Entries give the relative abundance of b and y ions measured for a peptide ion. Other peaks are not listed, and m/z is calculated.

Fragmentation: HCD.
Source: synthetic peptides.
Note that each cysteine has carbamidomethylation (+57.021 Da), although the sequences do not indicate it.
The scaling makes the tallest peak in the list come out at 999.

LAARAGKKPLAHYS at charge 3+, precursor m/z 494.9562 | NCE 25
106.0499	10	y1
185.1284	44	b2
269.1132	254	y2
334.7137	32	b7++
344.1767	478	y6++
398.7612	999	b8++
406.1721	52	y3
408.2242	169	y7++
412.2667	12	b4
447.2876	36	b9++
472.2716	6	y8++
477.2092	47	y4
503.8297	42	b10++
539.3482	53	b11++
540.3253	18	b6
590.2933	35	y5
607.8777	997	b12++
649.8701	123	y12++
668.4202	302	b7
685.3886	147	y13++
687.3461	513	y6
689.4093	23	b13++
796.5152	198	b8
815.4410	27	y7
1006.6520	5	b10

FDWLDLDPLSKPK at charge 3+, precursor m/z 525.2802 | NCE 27
147.1128	7	y1
230.1499	3	y4++
244.1656	113	y2
263.1026	357	b2
286.6920	3	y5++
335.2183	999	y6++
372.2605	33	y3
392.7318	109	y7++
449.1819	228	b3
449.2738	74	y8++
459.2926	234	y4
506.7873	284	y9++
562.2660	71	b4
563.3293	403	y10++
572.3766	106	y5
656.3690	852	y11++
669.4294	565	y6
677.2930	176	b5
713.8824	460	y12++
784.4564	98	y7
790.3770	49	b6
897.5404	41	y8
905.4039	71	b7
1002.4567	5	b8
1012.5673	110	y9
1125.6514	27	y10

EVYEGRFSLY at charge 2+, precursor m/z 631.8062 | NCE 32
182.0812	296	y1
229.1183	162	b2
295.1652	68	y2
382.1973	6	y3
392.1816	20	b3
517.7507	8	y8++
685.3668	28	y5
734.3468	26	b6
742.3882	533	y6
871.4308	491	y7
881.4152	14	b7
968.4472	93	b8
1034.4941	999	y8
1081.5312	67	b9
1133.5626	18	y9

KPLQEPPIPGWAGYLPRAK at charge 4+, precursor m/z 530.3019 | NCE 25
147.1128	6	y1
218.1499	3	y2
226.1550	11	b2
236.1555	7	y4++
292.6976	5	y5++
298.6738	4	b5++
339.2391	6	b3
347.2001	151	b6++
354.5345	2	y9+++
395.7265	222	b7++
402.7400	5	y7++
405.8926	343	y11+++
452.2686	48	b8++
467.2976	15	b4
471.3038	65	y4
475.9382	3	y13+++
508.2892	45	y14+++
531.2982	32	y9++
559.8089	45	y10++
584.3879	17	y5
596.3402	82	b5
608.3353	999	y11++
657.8639	2	b12++
664.8773	16	y12++
686.3746	6	b13++
693.3930	140	b6
713.4037	37	y13++
747.4512	14	y6
761.9301	18	y14++
804.4727	54	y7
875.5098	32	y8
903.5298	139	b8
1061.5891	6	y9
1118.6106	9	y10
1215.6633	7	y11

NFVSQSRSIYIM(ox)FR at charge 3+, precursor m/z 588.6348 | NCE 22
175.1190	5	y1
262.1186	242	b2
291.6570	8	y4++
322.1874	3	y2
361.1870	122	b3
373.1887	31	y5++
410.2090	13	b7++
448.2191	7	b4
453.7250	8	b8++
469.2228	15	y3
510.2671	11	b9++
551.2973	25	y8++
582.3068	46	y4
591.7988	9	b10++
594.8134	52	y9++
658.8427	60	y10++
702.3586	635	y11++
745.3702	93	y5
751.8928	999	y12++
819.4108	3	b7
825.4271	32	y13++
858.4542	5	y6
906.4428	10	b8
945.4863	13	y7
1019.5269	7	b9

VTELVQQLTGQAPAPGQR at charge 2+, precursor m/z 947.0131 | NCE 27
175.1190	68	y1
201.1234	41	b2
303.1775	19	y2
330.1660	152	b3
360.1990	31	y3
443.2500	373	b4
457.2518	844	y4
528.2889	62	y5
542.3184	187	b5
612.3282	5	y12++
625.3416	999	y6
670.3770	98	b6
676.3575	36	y13++
696.3787	505	y7
798.4356	152	b7
824.4373	100	y8
846.9550	6	y16++
881.4588	485	y9
911.5197	148	b8
982.5065	556	y10
1012.5673	65	b9
1069.5887	30	b10
1095.5906	325	y11
1197.6473	68	b11
1223.6492	272	y12
1268.6844	182	b12
1351.7076	316	y13
1436.7744	26	b14
1450.7761	84	y14
1563.8601	11	y15

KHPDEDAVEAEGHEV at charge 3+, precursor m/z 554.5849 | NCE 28
118.0863	82	y1
247.1288	16	y2
266.1612	117	b2
285.6295	20	y5++
321.1481	79	y6++
361.6588	127	b6++
384.1878	87	y3
385.6694	62	y7++
397.1774	623	b7++
435.2036	80	y8++
441.2092	392	y4
446.7116	500	b8++
478.2408	35	b4
511.2329	363	b9++
546.7515	135	b10++
570.2518	359	y5
607.2834	40	b5
611.2728	25	b11++
641.2889	840	y6
698.7968	78	y13++
708.3129	24	b13++
722.3104	97	b6
770.3315	999	y7
793.3475	992	b7
869.4000	97	y8
892.4159	391	b8
940.4371	30	y9
1021.4585	67	b9

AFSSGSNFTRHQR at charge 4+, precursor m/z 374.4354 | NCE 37
175.1190	999	y1
219.1128	208	b2
220.6219	73	y3++
298.6724	78	y4++
303.1775	353	y2
349.1963	301	y5++
422.7305	431	y6++
440.2365	613	y3
479.7519	220	y7++
523.2679	219	y8++
551.7787	590	y9++
595.2947	337	y10++
638.8107	110	y11++

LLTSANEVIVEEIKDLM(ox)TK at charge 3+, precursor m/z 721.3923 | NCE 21
147.1128	9	y1
227.1754	392	b2
328.2231	85	b3
415.2551	7	b4
486.2922	19	b5
623.3069	10	y5
667.8654	10	y11++
717.3997	23	y12++
781.9210	24	y13++
838.9424	114	y14++
874.4609	91	y15++
917.9770	202	y16++
958.0082	35	b17++
968.5008	999	y17++
1025.0428	45	y18++

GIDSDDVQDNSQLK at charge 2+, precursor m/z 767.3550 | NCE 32
147.1128	176	y1
171.1128	669	b2
260.1969	217	y2
286.1397	398	b3
373.1718	99	b4
388.2554	113	y3
416.7116	14	y7++
466.2458	10	y8++
475.2875	284	y4
488.1987	74	b5
589.3304	443	y5
603.2256	88	b6
702.2941	77	b7
704.3574	680	y6
830.3527	19	b8
832.4159	999	y7
931.4843	428	y8
945.3796	11	b9
1046.5112	459	y9
1161.5382	350	y10
1248.5702	390	y11
1363.5972	471	y12